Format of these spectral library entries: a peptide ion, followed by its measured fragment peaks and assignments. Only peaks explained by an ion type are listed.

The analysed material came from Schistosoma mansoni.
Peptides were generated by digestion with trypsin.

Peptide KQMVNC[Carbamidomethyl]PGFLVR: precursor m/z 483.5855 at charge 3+
```text
1. 104.05/20% "immonium M"
2. 133.04/26% "immonium C(cam)"
3. 155.08/10% "int(PG)"
4. 175.12/22% "y1"
5. 231.11/8% "int(MV)"
6. 239.15/28% "b2-H2O"
7. 274.19/7% "y2"
8. 387.27/19% "y3"
9. 388.20/12% "b3"
10. 487.27/11% "b4"
11. 534.34/19% "y4"
12. 584.28/11% "b5-NH3"
13. 591.36/50% "y5"
14. 601.31/7% "b5"
15. 688.41/100% "y6"
```
Chance of being right: 0.90

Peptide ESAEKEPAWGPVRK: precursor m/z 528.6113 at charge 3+
```text
1. 129.10/29% "y1-H2O"
2. 159.09/86% "immonium W"
3. 189.09/7% "a2"
4. 199.07/5% "b2-H2O"
5. 201.09/7% "int(AE)"
6. 303.21/4% "y2"
7. 399.15/5% "b4-H2O"
8. 402.28/5% "y3"
9. 410.25/5% "int(GPVR)"
10. 426.23/11% "int(KEPA)"
11. 458.23/6% "int(AEKE)"
12. 499.34/43% "y4"
13. 539.33/7% "y5-NH3"
14. 556.36/100% "y5"
15. 656.29/46% "b6-H2O"
16. 674.30/4% "b6"
17. 742.44/53% "y6"
18. 813.47/11% "y7"
19. 824.38/25% "b8-H2O"
20. 842.39/7% "b8"
21. 910.53/39% "y8"
```
Chance of being right: 0.99

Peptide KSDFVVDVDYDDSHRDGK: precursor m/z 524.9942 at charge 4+
```text
1. 147.11/18% "y1"
2. 187.11/79% "y2-NH3"
3. 204.13/23% "y2"
4. 215.10/37% "int(VD)"
5. 216.13/9% "b2"
6. 251.10/42% "int(DY-CO)"
7. 279.10/12% "int(DY)"
8. 313.15/9% "b3-H2O"
9. 330.13/14% "int(DVD)"
10. 331.16/13% "b3"
11. 350.13/16% "int(SDF)"
12. 394.13/9% "int(DYD)"
13. 449.20/8% "int(SDFV)"
14. 450.24/8% "a4"
15. 475.26/16% "y4"
16. 478.23/40% "b4"
17. 549.30/29% "a5"
18. 559.29/12% "b5-H2O"
19. 577.30/100% "b5"
20. 612.32/24% "y5"
21. 676.37/10% "b6"
22. 699.35/37% "y6"
23. 791.39/45% "b7"
24. 814.38/39% "y7"
25. 929.41/42% "y8"
26. 1092.47/21% "y9"
27. 1207.50/32% "y10"
```
Chance of being right: 0.99